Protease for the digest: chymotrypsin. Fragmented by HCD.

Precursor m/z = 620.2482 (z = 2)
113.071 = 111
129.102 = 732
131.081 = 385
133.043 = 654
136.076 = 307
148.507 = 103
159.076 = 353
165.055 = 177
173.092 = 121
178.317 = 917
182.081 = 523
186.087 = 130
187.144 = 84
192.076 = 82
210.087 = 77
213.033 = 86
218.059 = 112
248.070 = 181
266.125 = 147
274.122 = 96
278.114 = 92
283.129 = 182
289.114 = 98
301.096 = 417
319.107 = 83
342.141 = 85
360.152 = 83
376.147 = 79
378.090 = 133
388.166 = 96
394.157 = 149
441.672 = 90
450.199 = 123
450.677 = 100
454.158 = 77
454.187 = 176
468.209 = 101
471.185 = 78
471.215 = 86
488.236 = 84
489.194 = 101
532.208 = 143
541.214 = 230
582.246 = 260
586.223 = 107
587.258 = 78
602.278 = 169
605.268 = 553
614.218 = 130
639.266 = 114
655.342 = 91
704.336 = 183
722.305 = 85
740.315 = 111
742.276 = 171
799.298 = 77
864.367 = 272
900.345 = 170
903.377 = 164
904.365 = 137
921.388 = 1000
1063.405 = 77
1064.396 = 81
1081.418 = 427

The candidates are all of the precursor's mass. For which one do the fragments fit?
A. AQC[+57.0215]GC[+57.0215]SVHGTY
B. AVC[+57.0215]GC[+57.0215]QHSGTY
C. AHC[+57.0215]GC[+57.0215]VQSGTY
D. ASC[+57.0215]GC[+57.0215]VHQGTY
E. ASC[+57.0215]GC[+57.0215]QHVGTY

D.

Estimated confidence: 0.99
Marked peaks:
ion	m/z
y1	182.081
y2	283.129
y4	468.209
y5	605.268
y6	704.336
y7	864.367
y8	921.388
y9	1081.418
y9++	541.214
b2	159.076
b3	319.107
b8	900.345
b8++	450.677
y4-H2O	450.199
y5-H2O	587.258
y8-H2O	903.377
y8-NH3	904.365
y9-H2O	1063.405
y9-NH3	1064.396
y9-H2O++	532.208
b3-H2O	301.096
b8-H2O++	441.672
a2	131.081
internal-QG	186.087
internal-C[+57.0215]G	218.059
internal-SC[+57.0215]	248.070
internal-HQ	266.125
internal-C[+57.0215]GC[+57.0215]	378.090
internal-GC[+57.0215]VH	454.187
immonium C(cam)	133.043
immonium Y	136.076